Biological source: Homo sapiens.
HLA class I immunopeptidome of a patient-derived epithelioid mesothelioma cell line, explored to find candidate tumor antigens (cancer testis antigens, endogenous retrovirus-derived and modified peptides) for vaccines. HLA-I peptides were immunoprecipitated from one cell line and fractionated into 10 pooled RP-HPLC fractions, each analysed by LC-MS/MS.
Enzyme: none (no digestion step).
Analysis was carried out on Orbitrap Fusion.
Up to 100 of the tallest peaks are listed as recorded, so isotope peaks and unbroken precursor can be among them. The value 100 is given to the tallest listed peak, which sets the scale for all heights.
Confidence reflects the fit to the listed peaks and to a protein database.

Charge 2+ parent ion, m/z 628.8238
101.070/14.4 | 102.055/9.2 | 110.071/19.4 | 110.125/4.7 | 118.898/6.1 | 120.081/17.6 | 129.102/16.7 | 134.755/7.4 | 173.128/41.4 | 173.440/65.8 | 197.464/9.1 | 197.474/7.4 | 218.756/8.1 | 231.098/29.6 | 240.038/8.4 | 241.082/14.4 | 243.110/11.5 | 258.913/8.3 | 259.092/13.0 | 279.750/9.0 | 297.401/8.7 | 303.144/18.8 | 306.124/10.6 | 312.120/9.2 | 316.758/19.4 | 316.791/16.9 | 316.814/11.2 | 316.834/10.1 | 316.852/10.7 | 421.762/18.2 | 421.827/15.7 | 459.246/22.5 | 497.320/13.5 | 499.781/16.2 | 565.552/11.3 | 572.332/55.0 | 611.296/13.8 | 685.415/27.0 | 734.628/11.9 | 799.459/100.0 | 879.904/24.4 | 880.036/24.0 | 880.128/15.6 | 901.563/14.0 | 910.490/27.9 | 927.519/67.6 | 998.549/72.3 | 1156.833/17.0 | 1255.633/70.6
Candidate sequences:
1. EEAQNLIRHF 0.99
Calculated monoisotopic mass: 1255.6309 Da | Explained intensity: 52% | Bond coverage: 7 of 9 | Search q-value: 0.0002 | From protein: ATP-dependent DNA helicase Q5 (RECQL5, O94762) | Protein positions: 961-970 | Residues whose order the peaks leave open: H9-F10
Annotated peaks: [(101.070, "Imm-Q"), (102.055, "a1"), (110.071, "Imm-H"), (120.081, "Imm-F"), (231.098, "a2"), (241.082, "b2-H2O"), (243.110, "int QN"), (259.092, "b2"), (303.144, "y2"), (312.120, "b3-H2O"), (459.246, "y3"), (497.320, "int NLIR"), (499.781, "y8++"), (572.332, "y4"), (685.415, "y5"), (799.459, "y6"), (910.490, "y7-NH3"), (927.519, "y7"), (998.549, "y8")]